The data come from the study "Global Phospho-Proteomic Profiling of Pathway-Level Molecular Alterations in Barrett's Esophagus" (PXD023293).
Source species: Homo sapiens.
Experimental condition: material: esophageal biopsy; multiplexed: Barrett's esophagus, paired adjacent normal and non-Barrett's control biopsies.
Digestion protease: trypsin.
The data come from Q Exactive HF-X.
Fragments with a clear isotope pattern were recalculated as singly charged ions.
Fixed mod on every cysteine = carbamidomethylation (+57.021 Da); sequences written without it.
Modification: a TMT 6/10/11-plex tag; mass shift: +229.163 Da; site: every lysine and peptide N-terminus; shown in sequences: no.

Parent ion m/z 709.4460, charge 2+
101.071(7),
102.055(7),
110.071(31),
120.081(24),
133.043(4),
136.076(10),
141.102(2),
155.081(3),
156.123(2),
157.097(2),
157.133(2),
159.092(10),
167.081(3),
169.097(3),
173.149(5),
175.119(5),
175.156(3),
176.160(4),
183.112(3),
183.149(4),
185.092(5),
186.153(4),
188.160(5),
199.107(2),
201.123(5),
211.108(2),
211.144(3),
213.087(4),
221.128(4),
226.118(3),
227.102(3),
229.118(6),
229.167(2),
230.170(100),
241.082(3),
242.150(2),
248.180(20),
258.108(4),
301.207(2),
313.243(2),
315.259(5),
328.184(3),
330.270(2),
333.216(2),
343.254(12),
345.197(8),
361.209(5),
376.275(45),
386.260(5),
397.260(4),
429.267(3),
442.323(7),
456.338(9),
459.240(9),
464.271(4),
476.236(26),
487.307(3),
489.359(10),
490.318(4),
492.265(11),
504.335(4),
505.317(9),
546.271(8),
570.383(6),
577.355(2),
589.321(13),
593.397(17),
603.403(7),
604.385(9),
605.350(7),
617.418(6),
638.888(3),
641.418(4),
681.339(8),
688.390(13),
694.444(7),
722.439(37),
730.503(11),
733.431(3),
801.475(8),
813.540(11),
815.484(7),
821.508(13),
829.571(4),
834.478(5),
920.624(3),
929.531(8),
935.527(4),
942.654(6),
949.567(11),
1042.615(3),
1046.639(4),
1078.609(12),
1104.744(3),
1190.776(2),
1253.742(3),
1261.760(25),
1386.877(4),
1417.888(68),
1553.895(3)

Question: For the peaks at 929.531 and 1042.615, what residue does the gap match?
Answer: The difference is 113.084, which corresponds to leucine or isoleucine (L/I), residue mass 113.084.

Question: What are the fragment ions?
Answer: 101.071 is Imm-Q; 230.170 is whole tag; 333.216 is a1; 361.209 is b1; 376.275 is y1; 476.236 is b2; 489.359 is y2; 589.321 is b3; 617.418 is y3; 688.390 is b4; 730.503 is y4; 801.475 is b5; 829.571 is y5; 929.531 is b6; 942.654 is y6; 1042.615 is b7; 1417.888 is p

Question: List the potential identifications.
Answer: MDLVLQLK
Reliability: 99%

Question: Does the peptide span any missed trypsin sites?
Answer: None were missed.

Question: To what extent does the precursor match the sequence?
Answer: Compared with the calculated m/z (709.4463), the error amounts to -0.4 ppm.

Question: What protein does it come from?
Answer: Inositol 1,4,5-trisphosphate-gated calcium channel ITPR2 (ITPR2, Q14571), residues 2034 to 2041 (shared; other genes: 1).

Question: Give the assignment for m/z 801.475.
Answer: Identity of m/z 801.475: b5 - the first 5 residues (MDLVL), charge 1+.